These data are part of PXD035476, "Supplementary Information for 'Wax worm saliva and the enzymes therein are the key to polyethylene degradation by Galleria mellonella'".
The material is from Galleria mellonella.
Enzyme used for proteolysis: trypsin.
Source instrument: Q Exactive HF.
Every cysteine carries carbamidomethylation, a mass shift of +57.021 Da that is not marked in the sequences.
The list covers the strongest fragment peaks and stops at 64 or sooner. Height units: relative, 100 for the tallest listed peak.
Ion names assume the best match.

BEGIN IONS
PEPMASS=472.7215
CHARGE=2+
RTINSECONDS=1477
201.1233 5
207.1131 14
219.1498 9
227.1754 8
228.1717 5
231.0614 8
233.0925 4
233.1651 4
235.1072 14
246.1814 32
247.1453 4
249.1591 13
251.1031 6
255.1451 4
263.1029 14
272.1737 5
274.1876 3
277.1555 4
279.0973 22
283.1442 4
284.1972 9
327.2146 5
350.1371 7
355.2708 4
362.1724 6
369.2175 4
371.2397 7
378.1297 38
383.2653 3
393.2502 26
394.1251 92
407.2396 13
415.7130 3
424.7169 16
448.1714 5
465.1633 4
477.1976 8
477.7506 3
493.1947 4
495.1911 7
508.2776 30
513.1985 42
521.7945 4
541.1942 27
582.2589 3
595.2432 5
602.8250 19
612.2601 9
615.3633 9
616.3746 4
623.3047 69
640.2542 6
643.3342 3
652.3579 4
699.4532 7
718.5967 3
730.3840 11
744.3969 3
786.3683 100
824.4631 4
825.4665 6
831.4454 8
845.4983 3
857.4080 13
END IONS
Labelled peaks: 786.3683 [y6] | 394.1251 [int. YDD] | 623.3047 [y5] | 378.1297 [int. DDF] | 246.1814 [y2] | 508.2776 [y4] | 541.1942 [int. YDDF] | 393.2502 [y3] | 857.4080 [y7] | 477.1976 [int. DDFV] | 350.1371 [int. AYD] | 362.1724 [int. DFV] | 228.1717 [y2-H2O] | 465.1633 [int. AYDD]
Suggested sequence: SAYDDFVK
Confidence: 0.99
Formula: C43H61N9O15
Calculated monoisotopic mass: 943.4287 Da
Error: -0.3 ppm
Matched intensity: 54%
Neutral mass: 943.428 Da